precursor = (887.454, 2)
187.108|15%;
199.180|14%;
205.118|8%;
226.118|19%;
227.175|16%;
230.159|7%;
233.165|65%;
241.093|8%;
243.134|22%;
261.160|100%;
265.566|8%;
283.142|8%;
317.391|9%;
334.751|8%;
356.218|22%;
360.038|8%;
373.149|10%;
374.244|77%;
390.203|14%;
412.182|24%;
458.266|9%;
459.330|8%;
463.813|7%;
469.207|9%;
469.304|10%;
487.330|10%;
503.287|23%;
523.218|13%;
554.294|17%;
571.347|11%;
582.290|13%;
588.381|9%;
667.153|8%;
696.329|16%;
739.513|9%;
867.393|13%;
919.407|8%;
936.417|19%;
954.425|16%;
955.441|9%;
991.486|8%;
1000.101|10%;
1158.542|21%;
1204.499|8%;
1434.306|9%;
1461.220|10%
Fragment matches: 205.118: y2 +VS | 1158.542: y12 | 261.160: b2 +LF | 374.244: b3 +L | 487.330: b4 +L | 187.108: y2-H2O | 233.165: a2 | 459.330: a4 | 283.142: internal PQG | 356.218: internal LLE | 373.149: internal NGNS | 412.182: internal EPQG | 469.207: internal PQGEG | 503.287: internal FLLE | 582.290: internal PQGEGI
Leading candidate: LFLLEPQGEGINGNSVS
Confidence: 90%
Formula: C78H124N20O27; Theoretical neutral mass: 1772.8945 Da; Matched intensity: 54%; Backbone bonds with an ion: 5 of 16; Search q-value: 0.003; Protein: Methionine--tRNA ligase (metG, P59077); Location: 687-703; Order not fixed by the main ion series: L1-F2, P6-S15, V16-S17

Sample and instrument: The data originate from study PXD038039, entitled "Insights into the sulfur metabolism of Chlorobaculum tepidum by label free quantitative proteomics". Source species: Chlorobaculum tepidum TLS. Sample conditions: material: whole cell lysate; time: 40 hours post incubation. Proteolysis was carried out with trypsin. Fragmented by HCD.